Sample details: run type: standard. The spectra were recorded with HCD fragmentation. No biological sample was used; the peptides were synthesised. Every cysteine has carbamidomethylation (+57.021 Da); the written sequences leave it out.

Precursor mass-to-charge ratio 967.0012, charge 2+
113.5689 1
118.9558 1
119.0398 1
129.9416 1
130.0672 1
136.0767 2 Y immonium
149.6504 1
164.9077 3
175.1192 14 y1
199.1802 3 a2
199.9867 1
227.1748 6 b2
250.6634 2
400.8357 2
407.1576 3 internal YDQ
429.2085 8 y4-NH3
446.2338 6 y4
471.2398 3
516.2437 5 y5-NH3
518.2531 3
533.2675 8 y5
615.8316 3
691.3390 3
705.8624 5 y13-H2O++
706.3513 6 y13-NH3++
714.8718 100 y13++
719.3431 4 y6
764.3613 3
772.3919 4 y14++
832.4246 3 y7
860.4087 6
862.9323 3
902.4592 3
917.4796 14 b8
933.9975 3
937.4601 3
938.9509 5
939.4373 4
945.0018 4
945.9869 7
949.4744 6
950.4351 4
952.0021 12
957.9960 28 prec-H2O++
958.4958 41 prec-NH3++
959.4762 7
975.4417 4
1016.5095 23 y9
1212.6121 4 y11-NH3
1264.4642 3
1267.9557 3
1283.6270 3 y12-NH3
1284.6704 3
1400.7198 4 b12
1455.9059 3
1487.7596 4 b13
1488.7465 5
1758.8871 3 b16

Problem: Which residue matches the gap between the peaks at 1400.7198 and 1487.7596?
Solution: Gap: 87.0398 | Match: serine (S) | Residue mass: 87.0320

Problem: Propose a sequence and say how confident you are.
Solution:
1) ILYDQAGRPSLWSPSSR (confidence 99%)

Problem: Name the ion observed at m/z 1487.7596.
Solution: The peak at m/z 1487.7596 comes from b13, that is, the first 13 residues (ILYDQAGRPSLWS), charge 1+.

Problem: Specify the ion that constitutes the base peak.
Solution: Assignment for m/z 714.8718: y13++, i.e. the last 13 residues (QAGRPSLWSPSSR), charge 2+.